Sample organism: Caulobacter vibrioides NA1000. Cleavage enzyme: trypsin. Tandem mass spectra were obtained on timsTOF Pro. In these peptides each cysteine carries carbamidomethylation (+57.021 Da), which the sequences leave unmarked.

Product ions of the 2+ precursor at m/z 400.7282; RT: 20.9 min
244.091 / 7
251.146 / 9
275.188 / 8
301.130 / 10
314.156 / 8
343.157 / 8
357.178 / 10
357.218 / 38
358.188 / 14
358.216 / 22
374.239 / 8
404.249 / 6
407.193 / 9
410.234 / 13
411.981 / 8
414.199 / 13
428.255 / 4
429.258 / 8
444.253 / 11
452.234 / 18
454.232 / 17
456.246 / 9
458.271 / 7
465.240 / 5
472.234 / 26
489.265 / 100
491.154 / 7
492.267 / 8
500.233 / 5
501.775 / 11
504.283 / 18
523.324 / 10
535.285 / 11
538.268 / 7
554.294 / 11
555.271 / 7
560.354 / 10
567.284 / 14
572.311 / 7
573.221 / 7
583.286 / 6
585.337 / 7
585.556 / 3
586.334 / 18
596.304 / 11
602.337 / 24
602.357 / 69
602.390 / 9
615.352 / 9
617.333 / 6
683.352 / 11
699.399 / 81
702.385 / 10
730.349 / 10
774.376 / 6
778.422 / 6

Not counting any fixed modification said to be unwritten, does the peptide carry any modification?
The answer is no.

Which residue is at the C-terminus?
Lysine (K).

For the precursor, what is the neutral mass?
The expression (m/z − 1.00728) × 2 evaluates to 799.442 Da.

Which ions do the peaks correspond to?
374.239 y3, 489.265 y4, 602.357 y5, 699.399 y6, 555.271 b5, 357.218 y3-NH3, 472.234 y4-NH3, 244.091 DQ internal, 357.178 LDQ internal, 456.246 LDQV internal

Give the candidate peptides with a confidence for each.
* TPLDQVK: confident